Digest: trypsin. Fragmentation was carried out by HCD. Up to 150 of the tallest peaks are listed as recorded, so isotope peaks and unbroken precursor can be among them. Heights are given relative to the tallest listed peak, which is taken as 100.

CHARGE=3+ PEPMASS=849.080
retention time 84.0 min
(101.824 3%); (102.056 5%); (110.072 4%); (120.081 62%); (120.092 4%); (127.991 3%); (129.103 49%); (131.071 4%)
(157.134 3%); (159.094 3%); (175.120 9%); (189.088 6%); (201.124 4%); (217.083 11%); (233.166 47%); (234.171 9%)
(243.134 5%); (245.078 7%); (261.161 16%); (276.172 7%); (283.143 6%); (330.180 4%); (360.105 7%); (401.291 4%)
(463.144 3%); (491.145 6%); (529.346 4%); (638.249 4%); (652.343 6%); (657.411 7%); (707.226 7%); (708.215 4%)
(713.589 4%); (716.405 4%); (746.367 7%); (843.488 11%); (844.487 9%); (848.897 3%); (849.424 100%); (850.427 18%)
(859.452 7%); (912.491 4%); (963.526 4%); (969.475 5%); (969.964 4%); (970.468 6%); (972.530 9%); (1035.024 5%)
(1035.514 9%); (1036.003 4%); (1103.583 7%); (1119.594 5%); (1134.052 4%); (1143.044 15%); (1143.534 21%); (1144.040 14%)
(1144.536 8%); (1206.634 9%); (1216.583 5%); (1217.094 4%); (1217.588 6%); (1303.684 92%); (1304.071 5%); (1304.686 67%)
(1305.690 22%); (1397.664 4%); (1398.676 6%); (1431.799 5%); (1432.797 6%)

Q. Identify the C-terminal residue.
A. Arginine, R.

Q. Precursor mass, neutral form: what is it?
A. M = (m/z − 1.00728) × 3 = 2544.218 Da.

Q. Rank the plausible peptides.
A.
1) LFSEMDEDFKPSFEWQQLIR (prob. 99%)

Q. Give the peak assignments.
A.
mz,ion
1303.684,y_10
1304.686,y_10 M+1
120.081,F immonium
233.166,a_2
1305.690,y_10 M+2
261.161,b_2
1143.044,y_18++
217.083,int(SE)
843.488,y_6
1206.634,y_9
972.530,y_7
234.171,a_2 M+1
844.487,y_6 M+1
175.120,y_1
657.411,y_5
360.105,int(DED)
276.172,int(FK)
245.078,int(DE)
491.145,int(MDED)
1432.797,y_11 M+1
1217.588,y_19++ M+2
189.088,int(SE-CO)
652.343,y_10++
102.056,E immonium
1216.583,y_19++
969.475,y_15++
1119.594,y_8
1431.799,y_11
401.291,y_3
716.405,y_11++
1217.094,y_19++ M+1
1134.052,y_18-H2O++
529.346,y_4
330.180,b_3-H2O
159.094,W immonium